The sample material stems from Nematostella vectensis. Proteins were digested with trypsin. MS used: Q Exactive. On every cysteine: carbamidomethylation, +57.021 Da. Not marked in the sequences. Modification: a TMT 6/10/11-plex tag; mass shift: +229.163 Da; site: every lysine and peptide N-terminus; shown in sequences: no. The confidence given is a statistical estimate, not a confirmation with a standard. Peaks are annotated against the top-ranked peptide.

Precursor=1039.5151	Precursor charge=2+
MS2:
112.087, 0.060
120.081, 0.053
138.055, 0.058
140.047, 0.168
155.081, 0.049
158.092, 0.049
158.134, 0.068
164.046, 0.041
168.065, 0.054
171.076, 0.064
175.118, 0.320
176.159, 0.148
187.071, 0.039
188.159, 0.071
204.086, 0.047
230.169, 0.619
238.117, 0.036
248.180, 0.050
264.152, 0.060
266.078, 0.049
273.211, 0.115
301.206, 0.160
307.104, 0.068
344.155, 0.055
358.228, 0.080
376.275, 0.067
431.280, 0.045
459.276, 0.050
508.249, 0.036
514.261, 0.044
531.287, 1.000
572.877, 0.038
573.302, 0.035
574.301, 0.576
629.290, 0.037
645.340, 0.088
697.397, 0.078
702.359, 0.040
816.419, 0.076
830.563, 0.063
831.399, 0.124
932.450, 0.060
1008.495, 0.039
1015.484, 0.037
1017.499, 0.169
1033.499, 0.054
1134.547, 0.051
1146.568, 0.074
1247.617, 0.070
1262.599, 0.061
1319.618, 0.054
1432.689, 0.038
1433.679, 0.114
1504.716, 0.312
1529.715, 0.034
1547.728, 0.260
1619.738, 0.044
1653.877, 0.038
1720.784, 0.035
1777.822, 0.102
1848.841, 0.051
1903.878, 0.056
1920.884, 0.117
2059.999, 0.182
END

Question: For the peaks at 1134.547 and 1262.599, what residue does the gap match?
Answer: The match is glutamine (Q): gap 128.052, residue mass 128.059.

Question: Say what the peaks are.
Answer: immonium R-NH3 = 112.09 | y_1-NH3 = 158.09 | y_1 = 175.12 | internal-DA = 187.07 | intact tag = 230.17 | a_1 = 273.21 | b_1 = 301.21 | y_3-NH3 = 344.16 | b_2 = 358.23 | a_3 = 431.28 | b_3 = 459.28 | y_5-NH3 = 514.26 | y_5 = 531.29 | b_4 = 574.30 | y_6-NH3 = 629.29 | b_5 = 645.34 | b_6 = 702.36 | y_8 = 816.42 | b_7 = 831.40 | b_8 = 932.45 | b_9-H2O = 1015.48 | b_9 = 1033.50 | b_10 = 1134.55 | y_11 = 1146.57 | y_12 = 1247.62 | b_11 = 1262.60 | b_12 = 1319.62 | b_13 = 1432.69 | y_14 = 1433.68 | y_15 = 1504.72 | b_14-H2O = 1529.72 | b_14 = 1547.73 | y_16 = 1619.74 | y_17 = 1720.78 | y_18 = 1777.82 | b_18 = 1903.88

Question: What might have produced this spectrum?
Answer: AGTDAGETTTQGLDGLGER - 0.99

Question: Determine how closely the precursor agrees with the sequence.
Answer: With a calculated m/z of 1039.5136, the error comes to +1.4 ppm.

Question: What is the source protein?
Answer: Fructose-bisphosphate aldolase (NEMVEDRAFT_v1g244812, A7SF13), residues 114 to 132.